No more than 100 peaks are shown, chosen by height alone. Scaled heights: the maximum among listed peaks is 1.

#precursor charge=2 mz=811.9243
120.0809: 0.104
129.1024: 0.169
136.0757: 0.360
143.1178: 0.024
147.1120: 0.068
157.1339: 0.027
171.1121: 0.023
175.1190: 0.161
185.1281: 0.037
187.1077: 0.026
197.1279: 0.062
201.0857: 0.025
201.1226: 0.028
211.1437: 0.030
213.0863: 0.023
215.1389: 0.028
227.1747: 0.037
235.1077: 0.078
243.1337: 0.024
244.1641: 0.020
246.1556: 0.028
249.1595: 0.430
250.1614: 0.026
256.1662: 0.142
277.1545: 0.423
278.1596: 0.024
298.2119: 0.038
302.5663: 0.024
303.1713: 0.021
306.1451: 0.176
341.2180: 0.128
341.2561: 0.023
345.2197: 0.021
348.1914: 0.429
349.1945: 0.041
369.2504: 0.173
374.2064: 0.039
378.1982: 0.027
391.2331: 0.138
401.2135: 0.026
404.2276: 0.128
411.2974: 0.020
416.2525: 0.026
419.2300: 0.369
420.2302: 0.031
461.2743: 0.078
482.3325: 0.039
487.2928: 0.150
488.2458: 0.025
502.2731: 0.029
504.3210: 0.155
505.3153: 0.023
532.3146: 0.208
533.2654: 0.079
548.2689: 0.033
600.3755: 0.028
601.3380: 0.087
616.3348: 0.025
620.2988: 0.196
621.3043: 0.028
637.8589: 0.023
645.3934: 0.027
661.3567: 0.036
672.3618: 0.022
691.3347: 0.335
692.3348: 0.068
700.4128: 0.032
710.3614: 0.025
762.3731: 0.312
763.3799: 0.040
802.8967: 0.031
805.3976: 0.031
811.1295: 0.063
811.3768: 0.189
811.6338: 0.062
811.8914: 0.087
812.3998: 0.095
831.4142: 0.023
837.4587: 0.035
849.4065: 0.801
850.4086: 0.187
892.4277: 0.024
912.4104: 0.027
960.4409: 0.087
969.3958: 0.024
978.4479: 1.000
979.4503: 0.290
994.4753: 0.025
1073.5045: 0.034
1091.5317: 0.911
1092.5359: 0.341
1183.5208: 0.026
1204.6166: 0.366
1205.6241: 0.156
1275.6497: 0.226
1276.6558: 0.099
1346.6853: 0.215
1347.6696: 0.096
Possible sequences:
1. LYAALLESAASESAAR: 99%
Modified residues: none; Monoisotopic mass: 1621.8312 Da; Share of listed intensity explained: 79%; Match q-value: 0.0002; From protein: ATP synthase gamma chain (atpG, Q0RDB3); Location: 211-226; Organism: Frankia alni
Identified fragments:
m/z 136.08: imm. Y
m/z 157.13: internal AL-CO
m/z 175.12: y1
m/z 185.13: internal AL
m/z 215.14: internal LE-CO
m/z 227.17: internal LL
m/z 235.11: internal YA
m/z 243.13: internal LE
m/z 246.16: y2
m/z 249.16: a2
m/z 250.16: a2 isotope
m/z 256.17: internal AAL
m/z 277.15: b2
m/z 278.16: b2 isotope
m/z 298.21: internal ALL
m/z 306.15: internal YAA
m/z 348.19: b3
m/z 349.19: b3 isotope
m/z 369.25: internal AALL
m/z 391.23: a4
m/z 401.21: b4-H2O
m/z 404.23: y4
m/z 419.23: b4
m/z 420.23: b4 isotope
m/z 504.32: a5
m/z 532.31: b5
m/z 533.27: y5
m/z 620.30: y6
m/z 621.30: y6 isotope
m/z 645.39: b6
m/z 691.33: y7
m/z 692.33: y7 isotope
m/z 762.37: y8
m/z 763.38: y8 isotope
m/z 849.41: y9
m/z 850.41: y9 isotope
m/z 960.44: y10-H2O
m/z 978.45: y10
m/z 979.45: y10 isotope
m/z 1091.53: y11
m/z 1092.54: y11 isotope
m/z 1204.62: y12
m/z 1205.62: y12 isotope
m/z 1275.65: y13
m/z 1276.66: y13 isotope
m/z 1346.69: y14

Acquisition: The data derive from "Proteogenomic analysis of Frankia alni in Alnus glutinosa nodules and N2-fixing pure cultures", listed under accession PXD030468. The sample analysed here came from Frankia alni. Sample conditions: strain: ACN14a. Peptides were produced with trypsin as the protease. The instrument was Q Exactive HF.